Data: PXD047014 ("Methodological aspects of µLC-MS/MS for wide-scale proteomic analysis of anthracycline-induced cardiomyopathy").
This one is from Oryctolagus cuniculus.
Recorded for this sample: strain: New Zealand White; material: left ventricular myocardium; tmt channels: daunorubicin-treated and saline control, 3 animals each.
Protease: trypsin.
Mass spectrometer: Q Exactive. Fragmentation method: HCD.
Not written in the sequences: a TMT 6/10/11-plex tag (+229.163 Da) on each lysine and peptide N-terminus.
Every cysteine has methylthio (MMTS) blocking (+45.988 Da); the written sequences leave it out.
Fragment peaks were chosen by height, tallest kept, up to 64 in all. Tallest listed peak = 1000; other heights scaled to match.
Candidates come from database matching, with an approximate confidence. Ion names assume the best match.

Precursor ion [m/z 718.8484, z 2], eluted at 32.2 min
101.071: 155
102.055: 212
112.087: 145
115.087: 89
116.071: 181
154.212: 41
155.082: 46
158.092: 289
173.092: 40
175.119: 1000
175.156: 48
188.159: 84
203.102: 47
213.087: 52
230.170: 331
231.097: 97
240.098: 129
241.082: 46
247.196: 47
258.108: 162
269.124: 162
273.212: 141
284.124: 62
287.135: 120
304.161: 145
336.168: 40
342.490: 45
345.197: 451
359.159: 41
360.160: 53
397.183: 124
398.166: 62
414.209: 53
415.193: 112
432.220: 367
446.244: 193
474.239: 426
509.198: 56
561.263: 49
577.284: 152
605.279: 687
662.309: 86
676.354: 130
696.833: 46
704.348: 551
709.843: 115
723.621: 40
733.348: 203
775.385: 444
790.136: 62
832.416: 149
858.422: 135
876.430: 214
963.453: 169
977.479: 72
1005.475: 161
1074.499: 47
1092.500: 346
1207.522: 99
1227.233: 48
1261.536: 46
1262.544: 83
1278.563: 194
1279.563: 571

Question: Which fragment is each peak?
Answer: y1 +R at 175.119, y2 +E at 304.161, y3 +Q at 432.220, y4 +E at 561.263, y5 +T at 662.309, y6 +A at 733.348, y7 +V at 832.416, y8 +M at 963.453, y9 +E at 1092.500, b1 +D at 345.197, b2 +E at 474.239, b3 +M at 605.279, b4 +V at 704.348, b5 +A at 775.385, b6 +T at 876.430, b7 +E at 1005.475, y1-NH3 at 158.092, y2-NH3 at 287.135, y3-H2O at 414.209, y3-NH3 at 415.193, b6-H2O at 858.422, a2 at 446.244, a3 at 577.284, a4 at 676.354, a7 at 977.479, p-H2O++ at 709.843, internal AT-H2O at 155.082, internal AT at 173.092, internal TE-CO at 203.102, internal TE-H2O at 213.087, internal TE at 231.097, internal EQ-H2O at 240.098, internal EQ at 258.108, internal TEQ at 359.159, internal EMV at 360.160, imm Q at 101.071, imm E at 102.055, imm R-NH3 at 112.087, intact tag at 230.170

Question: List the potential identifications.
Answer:
1. DEMVATEQER 99%

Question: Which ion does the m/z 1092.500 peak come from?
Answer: m/z 1092.500: y9, the last 9 residues (EMVATEQER), charge 1+.

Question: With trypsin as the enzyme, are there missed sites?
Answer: No.